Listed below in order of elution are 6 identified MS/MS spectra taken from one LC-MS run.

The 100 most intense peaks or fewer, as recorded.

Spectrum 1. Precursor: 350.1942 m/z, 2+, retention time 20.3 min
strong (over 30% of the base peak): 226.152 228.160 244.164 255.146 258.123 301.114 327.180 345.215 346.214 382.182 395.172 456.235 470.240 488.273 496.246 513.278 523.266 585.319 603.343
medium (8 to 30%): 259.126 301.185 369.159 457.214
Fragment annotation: 244.164 y2, 301.185 y3
ID: QQAAGPK, probable
Modified residues: none

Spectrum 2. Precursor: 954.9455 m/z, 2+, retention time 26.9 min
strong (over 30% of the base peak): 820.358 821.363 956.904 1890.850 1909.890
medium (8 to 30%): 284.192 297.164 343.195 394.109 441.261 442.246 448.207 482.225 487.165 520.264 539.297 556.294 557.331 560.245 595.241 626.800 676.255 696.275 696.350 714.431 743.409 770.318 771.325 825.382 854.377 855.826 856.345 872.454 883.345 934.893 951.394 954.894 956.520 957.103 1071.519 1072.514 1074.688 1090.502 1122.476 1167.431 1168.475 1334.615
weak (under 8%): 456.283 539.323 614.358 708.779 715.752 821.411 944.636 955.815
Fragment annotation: 820.358 y8, 821.363 y8 isotope, 557.331 b6, 284.192 b3, 854.377 y17-NH3²⁺, 448.207 y4, 343.195 int. AVTA, 1072.514 b11-NH3, 1071.519 b11-H2O, 951.394 y9, 456.283 b5, 614.358 b7, 539.323 b6-H2O
ID: LAVTATGQESMPM(+15.99)GAGDTR, probable
Modified residues: oxidation on M13

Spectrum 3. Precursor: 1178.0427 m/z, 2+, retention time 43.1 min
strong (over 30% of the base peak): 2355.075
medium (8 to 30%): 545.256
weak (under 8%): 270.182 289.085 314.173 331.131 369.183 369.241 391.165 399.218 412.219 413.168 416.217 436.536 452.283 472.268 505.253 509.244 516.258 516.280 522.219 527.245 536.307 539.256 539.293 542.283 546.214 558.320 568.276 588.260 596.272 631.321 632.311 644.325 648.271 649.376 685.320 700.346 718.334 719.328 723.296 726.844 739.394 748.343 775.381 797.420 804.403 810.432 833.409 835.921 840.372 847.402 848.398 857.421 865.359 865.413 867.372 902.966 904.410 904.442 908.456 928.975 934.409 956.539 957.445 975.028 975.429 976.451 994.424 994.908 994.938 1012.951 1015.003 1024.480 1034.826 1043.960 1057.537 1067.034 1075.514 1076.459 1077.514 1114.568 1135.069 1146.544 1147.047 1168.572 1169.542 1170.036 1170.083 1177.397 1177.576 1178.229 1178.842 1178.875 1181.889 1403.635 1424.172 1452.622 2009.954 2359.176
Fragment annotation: 2355.075 precursor, 545.256 y5, 416.217 y4, 631.321 b6, 644.325 y6, 270.182 b3, 527.245 y5-H2O, 516.280 b5, 865.413 b8, 1170.036 precursor-NH3²⁺ isotope, 904.410 y8, 718.334 b7, 700.346 b7-H2O, 775.381 y7, 957.445 y9-H2O, 975.429 y9, 1169.542 precursor-NH3²⁺, 1403.635 y13, 847.402 b8-H2O
ID: IGVVM(+15.99)DSFSAEEVAEMVEPDGK, probable
Modified residues: oxidation on M5

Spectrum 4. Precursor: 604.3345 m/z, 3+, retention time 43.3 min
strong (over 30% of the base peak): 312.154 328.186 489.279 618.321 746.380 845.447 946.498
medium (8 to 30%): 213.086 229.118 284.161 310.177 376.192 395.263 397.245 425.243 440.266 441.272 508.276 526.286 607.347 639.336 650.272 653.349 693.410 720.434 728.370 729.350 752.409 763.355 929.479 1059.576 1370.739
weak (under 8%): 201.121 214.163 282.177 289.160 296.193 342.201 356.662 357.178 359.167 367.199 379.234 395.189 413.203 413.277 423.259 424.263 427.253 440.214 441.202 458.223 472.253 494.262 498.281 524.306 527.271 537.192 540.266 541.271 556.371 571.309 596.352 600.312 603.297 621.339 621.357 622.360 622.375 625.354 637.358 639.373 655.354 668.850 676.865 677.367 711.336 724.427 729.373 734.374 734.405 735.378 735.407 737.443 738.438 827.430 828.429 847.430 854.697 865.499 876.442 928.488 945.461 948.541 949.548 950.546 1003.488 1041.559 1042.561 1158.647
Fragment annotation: 746.380 y6, 618.321 y5, 946.498 y8, 489.279 y4, 845.447 y7, 312.154 int. PDV, 328.186 b3, 752.409 b7, 376.192 y3, 729.350 y6-NH3, 310.177 b3-H2O, 526.286 int. PDVIT, 1370.739 y12, 1059.576 y9, 728.370 y6-H2O, 929.479 y8-NH3, 229.118 b2, 653.349 b6, 213.086 int. PD, 729.373 y6-H2O isotope, 413.277 int. VITV, 625.354 a6, 600.312 y5-H2O, 734.405 b7-H2O, 359.167 y3-NH3, 1041.559 y9-H2O, 735.407 b7-H2O isotope, 724.427 a7, 676.865 y12-H2O²⁺, 827.430 y7-H2O, 1042.561 y9-H2O isotope, 201.121 a2, 423.259 b4-H2O, 948.541 b9-H2O, 458.223 int. TVQE, 1158.647 y10, 571.309 y10-NH3²⁺, 828.429 y7-H2O isotope, 289.160 y2, 357.178 int. VQE, 472.253 y4-NH3, 949.548 b9-H2O isotope, 865.499 b8, 677.367 y12-H2O²⁺ isotope, 928.488 y8-H2O
ID: EVVIPDVITVQELSNR, confident
Modified residues: none

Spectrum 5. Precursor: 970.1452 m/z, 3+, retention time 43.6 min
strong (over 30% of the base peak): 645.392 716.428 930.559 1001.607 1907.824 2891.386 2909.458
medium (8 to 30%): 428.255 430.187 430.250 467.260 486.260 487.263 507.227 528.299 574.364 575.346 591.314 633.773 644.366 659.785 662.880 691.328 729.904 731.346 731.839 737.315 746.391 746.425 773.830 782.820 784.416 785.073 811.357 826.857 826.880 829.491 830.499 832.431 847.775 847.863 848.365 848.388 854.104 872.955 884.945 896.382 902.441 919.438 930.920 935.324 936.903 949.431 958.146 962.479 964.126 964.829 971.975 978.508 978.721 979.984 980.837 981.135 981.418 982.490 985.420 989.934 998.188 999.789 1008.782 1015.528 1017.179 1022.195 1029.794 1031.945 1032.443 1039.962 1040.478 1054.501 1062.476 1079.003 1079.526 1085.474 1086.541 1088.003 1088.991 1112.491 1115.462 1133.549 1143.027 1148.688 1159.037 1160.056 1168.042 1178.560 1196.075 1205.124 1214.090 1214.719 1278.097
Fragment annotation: 1907.824 b16, 1001.607 y11, 645.392 y7, 716.428 y8, 930.559 y10, 574.364 y6, 662.880 y14-H2O²⁺, 1168.042 b21²⁺, 981.418 b17-NH3²⁺, 848.365 b14²⁺ isotope, 964.126 precursor-H2O³⁺, 847.863 b14²⁺, 1088.003 b19-H2O²⁺, 1214.719 y13, 1032.443 b18-NH3²⁺ isotope, 989.934 b17²⁺, 1031.945 b18-NH3²⁺, 1159.037 b21-H2O²⁺, 896.382 b15-NH3²⁺
ID: LDDHYDELTYSVDQNVATLAAGSAVIK, probable
Modified residues: none

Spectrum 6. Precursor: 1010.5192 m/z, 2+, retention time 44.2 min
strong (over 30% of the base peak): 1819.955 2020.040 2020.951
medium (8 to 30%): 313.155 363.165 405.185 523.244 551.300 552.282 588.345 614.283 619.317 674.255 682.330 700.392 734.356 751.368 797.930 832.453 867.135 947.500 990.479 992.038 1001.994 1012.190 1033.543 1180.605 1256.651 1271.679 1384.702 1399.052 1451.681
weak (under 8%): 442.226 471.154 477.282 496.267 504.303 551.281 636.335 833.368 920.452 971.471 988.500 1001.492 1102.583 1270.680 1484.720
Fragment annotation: 1819.955 y18, 2020.040 precursor, 751.368 b8, 1001.994 precursor-NH3²⁺, 363.165 int. SAFG, 797.930 y15²⁺, 1384.702 b15, 523.244 b6, 551.300 y10²⁺, 971.471 y9-NH3, 988.500 y9, 636.335 b7, 551.281 int. PGAPLD
ID: EAPGAPLDPALPPASAFGWR, probable
Modified residues: none

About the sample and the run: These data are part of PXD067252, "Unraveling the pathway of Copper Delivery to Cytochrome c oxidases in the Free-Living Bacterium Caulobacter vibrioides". The sample derives from Caulobacter vibrioides NA1000. Sample conditions: strain: NA1000; material: whole cells. The enzyme used for digestion was trypsin. Instrument | timsTOF Pro.